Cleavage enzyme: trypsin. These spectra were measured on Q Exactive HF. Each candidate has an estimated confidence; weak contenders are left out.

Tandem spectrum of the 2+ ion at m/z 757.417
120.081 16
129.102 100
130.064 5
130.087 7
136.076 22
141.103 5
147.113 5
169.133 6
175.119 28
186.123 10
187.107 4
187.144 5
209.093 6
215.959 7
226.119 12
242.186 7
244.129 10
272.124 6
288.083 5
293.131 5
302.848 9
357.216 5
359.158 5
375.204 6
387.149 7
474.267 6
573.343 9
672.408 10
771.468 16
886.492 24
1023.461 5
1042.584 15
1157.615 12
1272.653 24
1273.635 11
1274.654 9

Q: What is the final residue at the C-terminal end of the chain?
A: R, that is, arginine.

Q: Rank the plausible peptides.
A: LKDDGVDVVVVAER (confidence 0.99)

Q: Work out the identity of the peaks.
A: 175.119 y1; 242.186 b2; 272.124 internal DGV; 288.083 internal DDG; 357.216 b3; 359.158 internal KDD; 375.204 y3; 387.149 internal DDGV; 474.267 y4; 573.343 y5; 672.408 y6; 771.468 y7; 886.492 y8; 1042.584 y10; 1157.615 y11; 1272.653 y12

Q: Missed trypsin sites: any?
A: The number of missed sites is 1: after K2.

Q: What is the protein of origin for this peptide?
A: Catalase (ALT_2442, A0AAN4T8N9, Aspergillus lentulus), residues 593 to 606; number of other genes with the same peptide: 3.

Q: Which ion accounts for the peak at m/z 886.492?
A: The ion y8 accounts for m/z 886.492: the last 8 residues (DVVVVAER), charge 1+.

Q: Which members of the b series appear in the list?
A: b2 and b3.